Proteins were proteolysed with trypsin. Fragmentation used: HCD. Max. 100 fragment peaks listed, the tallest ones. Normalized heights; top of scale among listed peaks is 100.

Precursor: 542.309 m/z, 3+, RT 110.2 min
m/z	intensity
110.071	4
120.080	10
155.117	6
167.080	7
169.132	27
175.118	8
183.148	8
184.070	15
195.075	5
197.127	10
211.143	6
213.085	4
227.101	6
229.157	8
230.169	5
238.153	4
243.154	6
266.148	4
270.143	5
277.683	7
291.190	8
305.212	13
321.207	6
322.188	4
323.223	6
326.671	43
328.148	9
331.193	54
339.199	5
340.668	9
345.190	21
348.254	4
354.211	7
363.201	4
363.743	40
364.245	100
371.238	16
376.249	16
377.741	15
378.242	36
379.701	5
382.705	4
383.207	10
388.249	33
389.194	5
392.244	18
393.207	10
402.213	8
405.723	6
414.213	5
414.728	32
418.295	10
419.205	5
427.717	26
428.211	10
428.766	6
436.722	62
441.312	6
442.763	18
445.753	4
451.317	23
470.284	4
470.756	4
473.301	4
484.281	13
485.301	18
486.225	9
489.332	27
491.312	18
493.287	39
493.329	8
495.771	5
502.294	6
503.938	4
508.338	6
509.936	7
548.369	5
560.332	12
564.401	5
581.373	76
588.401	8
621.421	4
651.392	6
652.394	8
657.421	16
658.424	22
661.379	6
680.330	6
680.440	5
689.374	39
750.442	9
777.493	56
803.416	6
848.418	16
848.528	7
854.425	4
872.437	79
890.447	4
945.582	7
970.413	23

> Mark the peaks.
581.373 -> y5 | 777.493 -> y7 | 485.301 -> b2-H3PO4 | 848.418 -> b5 | 371.238 -> y3 | 305.212 -> tag ion | 486.225 -> b1 | 750.442 -> b5-H3PO4 | 291.190 -> y5++ | 175.118 -> y1 | 945.582 -> y9 | 354.211 -> y3-NH3 | 848.528 -> y8 | 680.330 -> b3 | 680.440 -> y6

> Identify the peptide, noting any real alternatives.
  [TMTpro]-T[Phospho]PPPAPVPIPVR (confidence 99%)

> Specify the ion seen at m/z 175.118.
Ion: y1. m/z: 175.118. Corresponds to the last residue (R), charge 1+.

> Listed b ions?
b1, b3 and b5.

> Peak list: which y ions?
y1, y3, y5, y6, y7, y8 and y9.

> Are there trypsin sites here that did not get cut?
Missed cleavages: none.